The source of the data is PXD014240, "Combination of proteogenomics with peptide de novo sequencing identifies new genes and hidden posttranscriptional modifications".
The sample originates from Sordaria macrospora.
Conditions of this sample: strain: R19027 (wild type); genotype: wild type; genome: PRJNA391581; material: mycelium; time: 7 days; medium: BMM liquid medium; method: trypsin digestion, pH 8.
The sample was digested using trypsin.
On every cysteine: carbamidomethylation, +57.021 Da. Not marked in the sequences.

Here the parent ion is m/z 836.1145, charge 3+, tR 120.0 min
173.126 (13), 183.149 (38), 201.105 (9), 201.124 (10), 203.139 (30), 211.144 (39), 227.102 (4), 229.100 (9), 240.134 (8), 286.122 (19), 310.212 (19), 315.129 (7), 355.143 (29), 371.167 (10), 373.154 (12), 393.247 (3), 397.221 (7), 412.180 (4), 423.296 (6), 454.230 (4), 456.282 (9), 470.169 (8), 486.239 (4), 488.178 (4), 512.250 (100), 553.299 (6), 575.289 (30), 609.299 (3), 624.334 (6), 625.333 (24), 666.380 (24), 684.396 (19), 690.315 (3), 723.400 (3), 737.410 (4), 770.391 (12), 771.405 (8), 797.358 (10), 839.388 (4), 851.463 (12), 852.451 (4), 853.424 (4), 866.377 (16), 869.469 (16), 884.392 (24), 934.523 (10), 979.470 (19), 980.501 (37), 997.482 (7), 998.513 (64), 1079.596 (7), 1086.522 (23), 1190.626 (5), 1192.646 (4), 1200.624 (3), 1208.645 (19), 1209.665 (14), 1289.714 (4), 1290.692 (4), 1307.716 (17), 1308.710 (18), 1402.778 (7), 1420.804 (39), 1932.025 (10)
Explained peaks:
183.15  int(PI-CO)
201.11  int(PM-CO)
201.12  a2
203.14  y2
211.14  int(PI)
227.10  int(EP)
229.10  int(PM)
286.12  int(PMG)
310.21  int(PIV)
315.13  int(GQE)
373.15  int(PMGS)
397.22  int(PLW)
412.18  int(GQEP)
423.30  int(PIVL)
454.23  b4-H2O
456.28  int(KDVL)
486.24  int(PMGSL)
512.25  int(PLWD)
553.30  b5-H2O
575.29  y6
609.30  int(PLWDP)
666.38  b6-H2O
684.40  b6
690.32  y7
723.40  b7-H2O
851.46  b8-H2O
852.45  b8-NH3
869.47  b8
980.50  b9-H2O
998.51  b9
1086.52  y10
1190.63  b11-H2O
1200.62  b22-NH3 2+
1208.65  b11
1289.71  b12-H2O
1290.69  b12-NH3
1307.72  b12
1308.71  b12 iso1
1402.78  b13-H2O
1420.80  b13
1932.03  b17
First choice: EVKDVLGQEPIVLPLWDPMGSLA (very likely, 90%)
Mods: none
Mass error: +1.1 ppm
Bond coverage: 9 of 22
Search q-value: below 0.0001
Protein match: Cysteine proteinase 1, mitochondrial (SMACR_01602, A0A8S9A574)
Location: 487-509
Neutral mass: 2505.322 Da